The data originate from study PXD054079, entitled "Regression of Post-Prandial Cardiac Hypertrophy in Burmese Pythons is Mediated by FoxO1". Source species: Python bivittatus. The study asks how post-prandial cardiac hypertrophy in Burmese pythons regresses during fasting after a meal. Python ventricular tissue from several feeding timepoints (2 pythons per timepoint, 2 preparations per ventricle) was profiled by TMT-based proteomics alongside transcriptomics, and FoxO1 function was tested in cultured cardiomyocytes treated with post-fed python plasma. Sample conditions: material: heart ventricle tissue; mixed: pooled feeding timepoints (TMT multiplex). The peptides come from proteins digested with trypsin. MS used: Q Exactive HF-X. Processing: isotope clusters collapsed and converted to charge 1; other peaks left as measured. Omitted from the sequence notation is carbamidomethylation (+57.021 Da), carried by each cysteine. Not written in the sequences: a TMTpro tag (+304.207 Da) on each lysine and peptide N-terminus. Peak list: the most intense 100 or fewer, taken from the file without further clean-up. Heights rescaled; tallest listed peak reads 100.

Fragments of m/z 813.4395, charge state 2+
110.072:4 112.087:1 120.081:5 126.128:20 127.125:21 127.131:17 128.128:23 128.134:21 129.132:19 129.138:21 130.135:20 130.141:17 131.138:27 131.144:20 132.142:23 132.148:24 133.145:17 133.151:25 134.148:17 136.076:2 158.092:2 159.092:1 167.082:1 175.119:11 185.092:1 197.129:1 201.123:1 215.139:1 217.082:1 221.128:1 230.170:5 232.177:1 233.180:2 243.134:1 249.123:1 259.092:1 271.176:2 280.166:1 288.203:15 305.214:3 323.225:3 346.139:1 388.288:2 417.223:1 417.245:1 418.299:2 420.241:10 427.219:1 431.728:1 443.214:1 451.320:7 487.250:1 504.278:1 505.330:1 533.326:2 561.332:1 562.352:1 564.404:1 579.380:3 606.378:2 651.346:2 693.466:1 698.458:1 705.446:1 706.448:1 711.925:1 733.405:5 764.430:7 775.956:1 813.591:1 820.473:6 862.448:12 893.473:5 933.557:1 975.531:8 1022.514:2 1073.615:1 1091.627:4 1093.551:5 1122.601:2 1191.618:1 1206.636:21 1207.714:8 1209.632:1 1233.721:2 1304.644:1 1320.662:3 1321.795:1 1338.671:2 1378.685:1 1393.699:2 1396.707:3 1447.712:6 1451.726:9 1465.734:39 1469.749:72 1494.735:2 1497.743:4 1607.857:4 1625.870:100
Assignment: DLAEEIFSEIR (0.99)
Modifications: only the fixed ones
Monoisotopic mass: 1624.8633 Da
Precursor mass error: +0.7 ppm
Share of listed intensity explained: 72%
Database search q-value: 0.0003
From protein: Endothelin-converting enzyme 2 isoform X1 (ECE2, A0A9F2RB22)
Taxon: Python bivittatus
Observed mass: 1624.864 Da
Fragment matches: {"175.119": "y1", "288.203": "y2", "417.245": "y3", "504.278": "y4", "651.346": "y5", "764.430": "y6", "893.473": "y7", "1022.514": "y8", "1093.551": "y9", "1206.636": "y10", "420.241": "b1", "533.326": "b2", "733.405": "b4", "862.448": "b5", "975.531": "b6", "1122.601": "b7", "1209.632": "b8", "1338.671": "b9", "158.092": "y1-NH3", "271.176": "y2-NH3", "487.250": "y4-NH3", "1191.618": "b8-H2O", "1320.662": "b9-H2O", "505.330": "a2", "1625.870": "precursor", "443.214": "int(LAEE)", "112.087": "immonium R-NH3", "120.081": "immonium F", "305.214": "tag ion", "126.128": "tag reporter", "127.125": "tag reporter", "127.131": "tag reporter", "128.128": "tag reporter", "128.134": "tag reporter", "129.132": "tag reporter", "129.138": "tag reporter", "130.135": "tag reporter", "130.141": "tag reporter", "131.138": "tag reporter", "131.144": "tag reporter", "132.142": "tag reporter", "132.148": "tag reporter", "133.145": "tag reporter", "133.151": "tag reporter", "134.148": "tag reporter"}